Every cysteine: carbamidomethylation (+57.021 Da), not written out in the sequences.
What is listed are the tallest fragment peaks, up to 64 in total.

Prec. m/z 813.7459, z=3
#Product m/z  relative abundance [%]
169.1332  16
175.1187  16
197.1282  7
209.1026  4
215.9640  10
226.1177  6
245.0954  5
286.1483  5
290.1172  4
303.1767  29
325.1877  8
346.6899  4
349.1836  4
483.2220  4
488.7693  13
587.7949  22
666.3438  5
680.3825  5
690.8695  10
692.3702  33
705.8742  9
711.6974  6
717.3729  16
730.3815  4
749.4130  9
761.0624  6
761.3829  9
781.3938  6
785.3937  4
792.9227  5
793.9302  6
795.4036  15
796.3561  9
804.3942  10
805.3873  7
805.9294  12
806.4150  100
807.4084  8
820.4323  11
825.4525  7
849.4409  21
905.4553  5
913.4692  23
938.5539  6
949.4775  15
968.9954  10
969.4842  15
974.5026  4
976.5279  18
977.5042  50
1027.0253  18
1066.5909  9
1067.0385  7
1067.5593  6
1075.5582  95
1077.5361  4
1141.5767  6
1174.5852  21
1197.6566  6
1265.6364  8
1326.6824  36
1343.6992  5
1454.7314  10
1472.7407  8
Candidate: SAMPVQQARPAQPQEQPFVSSR (prob. 0.99)
PTMs: none; Elemental formula: C104H167N33O33S; Mass error: +1.4 ppm; Explained intensity: 52%; Cleavages seen: 13 of 21; Neutral mass: 2438.216 Da
Labelled peaks: internal-PV-CO at 169.1332, y1 at 175.1187, internal-PV at 197.1282, internal-QP at 226.1177, b3 at 290.1172, internal-PVQ at 325.1877, y6^2 at 346.6899, y3 at 349.1836, internal-QPQE at 483.2220, y10^2 at 587.7949, internal-PVQQAR at 680.3825, y6 at 692.3702, y19^3 at 717.3729, y7 at 820.4323, y15^2 at 849.4409, y16^2 at 913.4692, y8 at 949.4775, y17-NH3^2 at 968.9954, b9 at 969.4842, y17^2 at 977.5042, y18^2 at 1027.0253, y19-NH3^2 at 1067.0385, y19^2 at 1075.5582, y9 at 1077.5361, y10 at 1174.5852, b12 at 1265.6364, b14-H2O at 1472.7407

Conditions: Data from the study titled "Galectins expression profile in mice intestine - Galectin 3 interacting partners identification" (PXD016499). The sample analysed here came from Mus musculus. Experimental condition: strain: C57BL/6; material: jejunum enterocytes. Digestion of the proteins employed trypsin. Fragment ions were generated by HCD.